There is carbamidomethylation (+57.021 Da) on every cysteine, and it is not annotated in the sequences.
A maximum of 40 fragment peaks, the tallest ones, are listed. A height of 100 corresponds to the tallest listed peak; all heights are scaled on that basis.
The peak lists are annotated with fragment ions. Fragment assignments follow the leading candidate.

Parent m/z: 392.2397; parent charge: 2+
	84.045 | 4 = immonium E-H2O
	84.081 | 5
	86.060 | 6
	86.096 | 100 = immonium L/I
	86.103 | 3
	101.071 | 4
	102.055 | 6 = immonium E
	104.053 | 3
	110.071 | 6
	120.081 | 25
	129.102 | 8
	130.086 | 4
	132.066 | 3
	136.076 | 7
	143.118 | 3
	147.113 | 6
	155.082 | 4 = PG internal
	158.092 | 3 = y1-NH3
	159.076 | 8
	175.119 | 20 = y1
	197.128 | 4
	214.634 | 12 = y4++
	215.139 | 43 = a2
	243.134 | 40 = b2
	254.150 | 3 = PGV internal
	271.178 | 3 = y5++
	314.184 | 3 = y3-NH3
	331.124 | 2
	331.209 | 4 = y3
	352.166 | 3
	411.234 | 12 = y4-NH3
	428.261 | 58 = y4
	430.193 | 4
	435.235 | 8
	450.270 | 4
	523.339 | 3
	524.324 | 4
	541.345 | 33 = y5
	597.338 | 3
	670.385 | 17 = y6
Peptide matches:
1. LELPGVR (prob. 99%)
Theoretical neutral mass: 782.4650 Da; Explained intensity: 74%; Cleavages seen: 5 of 6; Species: Cupriavidus metallidurans; Neutral mass: 782.465 Da; Residues whose order the peaks leave open: G5-V6

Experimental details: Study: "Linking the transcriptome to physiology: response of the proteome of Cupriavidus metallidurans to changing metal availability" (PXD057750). Taxon: Cupriavidus metallidurans CH34. Recorded for this sample: medium: Tris-buffered mineral salt medium with sodium gluconate. The digesting enzyme was trypsin. Measured on Orbitrap Exploris 480 (HCD).